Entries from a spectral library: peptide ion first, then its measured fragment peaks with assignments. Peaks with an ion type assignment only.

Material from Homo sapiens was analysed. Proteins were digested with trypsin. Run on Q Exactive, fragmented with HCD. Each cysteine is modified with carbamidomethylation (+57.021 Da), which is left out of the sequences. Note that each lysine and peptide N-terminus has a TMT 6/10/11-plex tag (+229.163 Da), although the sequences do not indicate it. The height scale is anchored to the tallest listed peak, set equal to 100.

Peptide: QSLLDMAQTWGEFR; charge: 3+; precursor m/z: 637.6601
  120.08	7 = Imm-F
  158.09	6 = y1-NH3
  159.09	13 = Imm-W
  175.12	14 = y1
  200.10	3 = internal AQ
  219.08	3 = internal DM-CO
  229.12	6 = internal LD
  230.17	10 = tag ion
  244.11	2 = internal WG
  247.08	3 = internal DM
  260.14	3 = internal TW-CO
  288.13	4 = internal TW
  305.16	9 = y2-NH3
  322.19	24 = y2
  330.23	3 = a1
  358.23	15 = b1
  373.15	3 = internal WGE
  417.27	2 = a2
  427.25	5 = b2-H2O
  445.26	26 = b2
  451.23	3 = y3
  473.21	2 = internal QTWG
  491.22	3 = y4-NH3
  508.25	20 = y4
  530.35	9 = a3
  540.34	6 = b3-H2O
  558.35	36 = b3
  643.43	2 = a4
  671.43	12 = b4
  694.33	22 = y5
  786.46	100 = b5
  795.38	19 = y6
  889.50	4 = a6
  905.42	3 = y7-H2O
  906.41	7 = y7-NH3
  917.50	14 = b6
  923.44	11 = y7
  976.46	2 = y8-H2O
  988.53	7 = b7
  994.47	6 = y8
Certainty: near certain, 99%

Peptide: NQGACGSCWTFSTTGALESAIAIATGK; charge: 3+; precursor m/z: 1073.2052
  159.09	15 = Imm-W
  185.13	6 = internal AL
  230.11	6 = internal TGA
  230.17	40 = tag ion
  344.21	6 = b1
  376.28	30 = y1
  433.30	80 = y2
  472.27	13 = b2
  529.29	13 = b3
  534.34	89 = y3
  600.33	29 = b4
  605.38	100 = y4
  718.47	58 = y5
  760.36	28 = b5
  789.50	70 = y6
  817.38	10 = b6
  902.59	34 = y7
  904.41	34 = b7
  1036.45	6 = a8
  1060.66	25 = y9
  1064.44	50 = b8
  1189.70	24 = y10
  1222.53	16 = a9
  1250.52	31 = b9
  1302.79	11 = y11
  1333.56	16 = b10-H2O
  1351.56	47 = b10
  1480.64	12 = b11-H2O
  1498.64	32 = b11
  1585.68	26 = b12
Certainty: near certain, 99%

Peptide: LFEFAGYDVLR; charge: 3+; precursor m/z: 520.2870
  120.08	64 = Imm-F
  136.08	32 = Imm-Y
  158.09	6 = y1-NH3
  175.12	26 = y1
  185.16	3 = internal VL-CO
  187.11	5 = internal DV-CO
  191.12	2 = internal FA-CO
  193.10	16 = internal GY-CO
  213.16	3 = internal VL
  215.10	4 = internal DV
  219.11	1 = internal FA
  221.09	6 = internal GY
  230.17	21 = tag ion
  251.10	1 = internal YD-CO
  271.18	10 = y2-NH3
  279.10	5 = internal YD
  288.20	8 = y2
  292.13	1 = internal AGY
  315.26	14 = a1
  336.12	18 = internal GYD
  343.25	37 = b1
  370.24	2 = y3-NH3
  378.17	2 = internal YDV
  387.27	32 = y3
  407.16	3 = internal AGYD
  435.19	3 = internal GYDV
  462.33	9 = a2
  485.27	2 = y4-NH3
  490.32	39 = b2
  502.30	31 = y4
  591.37	23 = a3
  619.37	100 = b3
  665.36	11 = y5
  705.35	2 = y6-NH3
  722.38	45 = y6
  738.44	14 = a4
  748.42	2 = b4-H2O
  766.43	27 = b4
  793.42	16 = y7
  809.48	1 = a5
  837.47	5 = b5
  894.49	5 = b6
  940.49	2 = y8
Certainty: near certain, 99%